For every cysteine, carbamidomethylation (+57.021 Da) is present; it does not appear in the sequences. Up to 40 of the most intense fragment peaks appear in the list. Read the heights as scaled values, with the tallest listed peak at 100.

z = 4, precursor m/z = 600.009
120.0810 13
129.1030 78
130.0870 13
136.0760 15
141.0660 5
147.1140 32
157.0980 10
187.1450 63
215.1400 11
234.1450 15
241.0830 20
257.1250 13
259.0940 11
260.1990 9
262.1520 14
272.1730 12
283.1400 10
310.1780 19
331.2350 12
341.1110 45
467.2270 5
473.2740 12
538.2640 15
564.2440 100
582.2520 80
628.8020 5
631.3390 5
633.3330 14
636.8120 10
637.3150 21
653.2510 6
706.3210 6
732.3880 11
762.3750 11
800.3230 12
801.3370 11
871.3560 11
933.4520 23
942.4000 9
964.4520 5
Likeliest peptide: VGM[Oxidation]EEKEEEEEEGNESHVYK [highly likely, 90%]
PTMs: oxidation on M3; Formula: C98H149N25O43S; Explained intensity: 29%; Cleavages seen: 6 of 19; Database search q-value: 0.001; Measured neutral mass: 2396.007 Da; Order taken from the database: V1-G2, M3-E12, G13-N14, S16-V18
Annotated peaks: y(1) = 147.1140, y(2) = 310.1780, y(5) = 633.3330, y(6) = 762.3750, y(8) = 933.4520, y(8) 2+ = 467.2270, b(2) = 157.0980, y(1)-NH3 = 130.0870, b(7)-H2O = 801.3370, a(2) = 129.1030, imm Y = 136.0760

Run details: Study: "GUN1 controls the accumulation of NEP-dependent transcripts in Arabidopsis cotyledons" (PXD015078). Organism: Arabidopsis thaliana. Soluble protein extracts from 6-day-old seedlings grown on plates with or without the plastid translation inhibitor lincomycin were analysed by DDA proteomics to find chloroplast transit peptide fragments. Wild type and gun1 mutants were compared; the runs here are wild type (Col-0) only. The sample: strain: Col-0; genotype: wild type; material: seedlings (cotyledons); treatment: lincomycin; time: 6 days after sowing; extract: soluble protein fraction. Proteins were subjected to digestion with trypsin. Acquired on Q Exactive.